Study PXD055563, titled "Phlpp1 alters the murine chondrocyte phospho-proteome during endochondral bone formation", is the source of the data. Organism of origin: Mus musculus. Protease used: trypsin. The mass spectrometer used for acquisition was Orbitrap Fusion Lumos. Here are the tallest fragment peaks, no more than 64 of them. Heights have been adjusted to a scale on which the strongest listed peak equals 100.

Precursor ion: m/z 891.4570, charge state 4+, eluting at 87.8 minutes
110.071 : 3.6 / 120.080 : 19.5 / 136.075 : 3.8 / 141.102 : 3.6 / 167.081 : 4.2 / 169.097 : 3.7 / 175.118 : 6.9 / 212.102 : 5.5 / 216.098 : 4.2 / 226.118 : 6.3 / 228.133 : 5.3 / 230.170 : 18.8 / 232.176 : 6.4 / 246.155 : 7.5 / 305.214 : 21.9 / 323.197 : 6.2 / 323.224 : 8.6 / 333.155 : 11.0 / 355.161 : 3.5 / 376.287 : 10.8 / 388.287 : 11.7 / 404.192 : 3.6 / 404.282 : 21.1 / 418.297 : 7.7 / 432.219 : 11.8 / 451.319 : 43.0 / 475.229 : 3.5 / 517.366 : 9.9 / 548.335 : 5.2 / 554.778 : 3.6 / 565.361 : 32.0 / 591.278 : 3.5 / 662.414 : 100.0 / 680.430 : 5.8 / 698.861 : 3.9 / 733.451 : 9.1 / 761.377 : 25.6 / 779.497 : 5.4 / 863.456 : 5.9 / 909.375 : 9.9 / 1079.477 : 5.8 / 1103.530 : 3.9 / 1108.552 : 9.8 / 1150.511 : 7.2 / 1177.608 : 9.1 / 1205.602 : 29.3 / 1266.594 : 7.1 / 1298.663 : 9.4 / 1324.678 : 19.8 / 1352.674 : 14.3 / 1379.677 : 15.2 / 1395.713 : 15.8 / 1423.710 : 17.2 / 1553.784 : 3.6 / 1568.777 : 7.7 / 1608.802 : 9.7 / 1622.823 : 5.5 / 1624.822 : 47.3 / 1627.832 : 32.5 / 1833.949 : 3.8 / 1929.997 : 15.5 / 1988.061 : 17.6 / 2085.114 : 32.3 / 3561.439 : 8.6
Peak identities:
451.319  y1 +K[TMTpro]
565.361  y2 +N
662.414  y3 +P
733.451  y4 +A
1988.061  y16
2085.114  y17 +P
333.155  b3 +FGQ
404.192  b4 +A
475.229  b5 +A
909.375  b9
1079.477  b11 +IG
1150.511  b12 +A
548.335  y2-17
323.197  y3-17^2+
1608.802  b18-64
216.098  GGT internal
226.118  APG internal
228.133  GIG internal
355.161  PGAE internal
120.080  immonium F
305.214  cleaved tag
Hits:
1. FGQAATM[Oxidation]EGIGAIGGTPPAFNRPAPGAEFAPNK[TMTpro] (prob. 0.90)
Mass error: -0.3 ppm; Explained intensity: 43%; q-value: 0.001; Organism: Mus musculus; Residues whose order the peaks leave open: F1-Q3, T6-G9, I10-G11, I13-T16, P18-F29